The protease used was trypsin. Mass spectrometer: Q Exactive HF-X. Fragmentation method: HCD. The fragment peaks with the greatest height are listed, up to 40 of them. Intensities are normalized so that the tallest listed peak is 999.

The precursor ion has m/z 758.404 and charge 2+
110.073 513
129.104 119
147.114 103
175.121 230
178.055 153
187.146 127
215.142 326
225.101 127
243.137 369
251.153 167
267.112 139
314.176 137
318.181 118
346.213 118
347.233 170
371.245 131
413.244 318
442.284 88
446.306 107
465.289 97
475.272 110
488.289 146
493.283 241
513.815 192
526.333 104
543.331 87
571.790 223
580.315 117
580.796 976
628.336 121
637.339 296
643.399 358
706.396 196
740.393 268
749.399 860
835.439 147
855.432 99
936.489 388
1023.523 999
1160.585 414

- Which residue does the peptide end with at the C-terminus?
  Arginine, written R.

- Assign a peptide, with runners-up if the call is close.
  EIIHSTEYTAPVR
Probability: 99%

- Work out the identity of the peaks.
  175.121 [y1]; 371.245 [y3]; 442.284 [y4]; 543.331 [y5]; 706.396 [y6]; 835.439 [y7]; 936.489 [y8]; 1023.523 [y9]; 1160.585 [y10]; 580.796 [y10(2+)]; 637.339 [y11(2+)]; 243.137 [b2]; 493.283 [b4]; 580.315 [b5]; 571.790 [y10-18(2+)]; 628.336 [y11-18(2+)]; 475.272 [b4-18]; 215.142 [a2]; 465.289 [a4]; 749.399 [p-18(2+)]; 225.101 [internal HS]; 251.153 [internal IH]; 110.073 [H immonium]

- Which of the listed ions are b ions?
  b2, b4 and b5.

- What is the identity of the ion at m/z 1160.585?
  Peak at m/z 1160.585, assigned y10: the last 10 residues (HSTEYTAPVR), charge 1+.

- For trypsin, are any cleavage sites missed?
  Count: 0.

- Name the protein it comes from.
  DsbA family oxidoreductase (MX635_02250, A0AAW8R6Z8, Carnobacterium divergens), residues 151 to 163; it is shared, with other genes numbering 1.